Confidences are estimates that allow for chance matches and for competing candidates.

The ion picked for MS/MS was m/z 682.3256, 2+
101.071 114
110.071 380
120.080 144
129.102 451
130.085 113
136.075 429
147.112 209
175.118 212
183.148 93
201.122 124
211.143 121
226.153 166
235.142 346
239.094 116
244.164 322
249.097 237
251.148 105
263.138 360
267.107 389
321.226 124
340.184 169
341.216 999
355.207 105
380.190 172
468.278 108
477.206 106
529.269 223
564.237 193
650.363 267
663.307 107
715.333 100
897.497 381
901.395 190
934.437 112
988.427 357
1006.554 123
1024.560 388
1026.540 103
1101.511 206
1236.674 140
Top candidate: VYLSGEGEPAGER
Confidence: almost certain
Calculated monoisotopic mass: 1362.6416 Da
Matched intensity: 27%
Bond coverage: 6 of 12
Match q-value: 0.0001
Protein match: Uncharacterized LOC115578787 (LOC115578787, A0A671VS94)
Species: Sparus aurata
Neutral mass: 1362.637 Da
Order not fixed by the main ion series: V1-Y2, G5-E6, G7-E8, P9-E12
Peak annotations:
m/z 175.118: y1
m/z 529.269: y5
m/z 715.333: y7
m/z 901.395: y9
m/z 988.427: y10
m/z 1101.511: y11
m/z 263.138: b2
m/z 235.142: a2
m/z 136.075: imm. Y
Further peaks fit a co-eluting peptide: KPLEPTASSLPPK, charge 2, m/z 682.89; its peaks: y1 147.112, b2 226.153, y2 244.164, y3 341.216, b4 468.278, y9 897.497, b10 1024.560, y10 1026.540, y12 1236.674

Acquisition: The sample originates from Sparus aurata. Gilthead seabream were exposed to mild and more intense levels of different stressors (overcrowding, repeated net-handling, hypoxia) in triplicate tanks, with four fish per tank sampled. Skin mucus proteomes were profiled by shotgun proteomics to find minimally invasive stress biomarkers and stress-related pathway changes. Conditions of this sample: material: skin mucus; treatment: hypoxia. Peptides were produced with trypsin as the protease. The spectra were recorded on Q Exactive.